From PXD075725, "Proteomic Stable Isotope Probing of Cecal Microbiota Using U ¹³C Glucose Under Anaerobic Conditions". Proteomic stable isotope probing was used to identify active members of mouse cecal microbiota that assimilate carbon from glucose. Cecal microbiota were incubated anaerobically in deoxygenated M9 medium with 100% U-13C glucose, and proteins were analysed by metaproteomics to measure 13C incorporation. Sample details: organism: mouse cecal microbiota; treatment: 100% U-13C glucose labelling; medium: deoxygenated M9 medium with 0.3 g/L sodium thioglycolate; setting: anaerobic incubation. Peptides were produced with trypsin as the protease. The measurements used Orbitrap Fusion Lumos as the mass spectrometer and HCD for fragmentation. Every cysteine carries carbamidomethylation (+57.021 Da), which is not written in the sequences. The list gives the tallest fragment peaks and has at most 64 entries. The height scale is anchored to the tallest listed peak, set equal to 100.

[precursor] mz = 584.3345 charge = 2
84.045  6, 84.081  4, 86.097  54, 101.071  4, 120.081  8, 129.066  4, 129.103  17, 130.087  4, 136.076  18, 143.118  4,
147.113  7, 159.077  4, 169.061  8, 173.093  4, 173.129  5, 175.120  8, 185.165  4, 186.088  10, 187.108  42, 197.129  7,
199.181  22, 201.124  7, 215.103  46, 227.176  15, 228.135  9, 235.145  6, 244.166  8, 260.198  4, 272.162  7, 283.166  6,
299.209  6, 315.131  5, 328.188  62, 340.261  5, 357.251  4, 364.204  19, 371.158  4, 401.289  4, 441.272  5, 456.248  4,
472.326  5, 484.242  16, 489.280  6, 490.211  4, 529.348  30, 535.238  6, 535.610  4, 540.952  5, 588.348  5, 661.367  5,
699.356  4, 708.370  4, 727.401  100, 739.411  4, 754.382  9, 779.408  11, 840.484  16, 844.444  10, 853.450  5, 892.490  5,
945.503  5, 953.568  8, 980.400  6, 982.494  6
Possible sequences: {"DVIIPGSELPK": "near certain"}
Modified residues: none
Elemental formula: C53H90N12O17
Theoretical neutral mass: 1166.6547 Da
Observed mass: 1166.654 Da
Labelled peaks: {"E-H2O immonium": 84.045, "K-NH3 immonium": 84.081, "L/I immonium": 86.097, "y1-H2O": 129.103, "y1-NH3": 130.087, "y1": 147.113, "a2": 187.108, "II-CO internal": 199.181, "b2": 215.103, "II internal": 227.176, "y2": 244.166, "b3": 328.188, "y3": 357.251, "y7++": 364.204, "PGSE internal": 371.158, "b4": 441.272, "PGSEL internal": 484.242, "y7": 727.401, "y8": 840.484, "y9": 953.568}
Likely co-fragmented peptide: GQEVMESFLK, charge 2, m/z 584.29; its peaks: b2 186.088, y2 260.198, b3 315.131, y6 754.382, y7 853.450, y8 982.494